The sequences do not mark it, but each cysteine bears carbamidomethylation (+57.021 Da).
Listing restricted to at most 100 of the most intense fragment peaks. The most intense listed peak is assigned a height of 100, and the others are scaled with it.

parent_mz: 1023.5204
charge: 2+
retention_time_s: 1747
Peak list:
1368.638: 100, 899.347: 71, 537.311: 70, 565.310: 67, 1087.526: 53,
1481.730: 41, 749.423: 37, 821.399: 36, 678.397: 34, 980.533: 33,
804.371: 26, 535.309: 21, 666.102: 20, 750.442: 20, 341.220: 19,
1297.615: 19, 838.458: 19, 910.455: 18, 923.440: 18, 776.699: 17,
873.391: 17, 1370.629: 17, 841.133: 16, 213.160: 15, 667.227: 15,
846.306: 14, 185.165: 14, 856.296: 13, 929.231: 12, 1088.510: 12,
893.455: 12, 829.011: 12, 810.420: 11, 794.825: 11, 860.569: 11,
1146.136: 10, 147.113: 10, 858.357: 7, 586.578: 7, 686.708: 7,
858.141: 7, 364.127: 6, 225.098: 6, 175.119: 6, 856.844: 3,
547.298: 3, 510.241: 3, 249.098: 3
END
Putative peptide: LVQSHLASSTEKDDSTTVK
Est. probability: 0.90
PTMs: none; Monoisotopic mass: 2045.0277 Da; Precursor mass error: -0.7 ppm; Bonds covered: 8 of 18; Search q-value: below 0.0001; Order taken from the database: L1-V2, S4-H5, S8-E11, K12-D14, S15-V18
Fragment matches:
147.113	y1
535.309	y5
893.455	y8
1297.615	y12
1368.638	y13
1481.730	y14
213.160	b2
341.220	b3
565.310	b5
678.397	b6
749.423	b7
547.298	b5-H2O
185.165	a2
537.311	a5

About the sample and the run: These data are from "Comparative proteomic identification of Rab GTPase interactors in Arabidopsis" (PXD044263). Organism: Arabidopsis thaliana. The study sought candidate interactors of post-Golgi Rab GTPases in Arabidopsis roots. GFP-tagged RAB-A5c, RAB-A2a and RAB-G3f were pulled down with anti-GFP beads from crosslinked microsomes, with untagged wild-type Col-0 plants as control, about three replicates per line. Interactor lists were ranked by comparing the proteomes. Experimental condition: strain: Col-0; material: roots; treatment: naphthyl acetic acid; dose: 5 µM; time: 3 days after treatment (17 days growth); medium: 0.3x Murashige and Skoog, 1% sucrose, liquid; extract: anti-GFP co-immunoprecipitation of crosslinked microsomes. The digesting enzyme was trypsin. Instrument for these spectra: Q Exactive.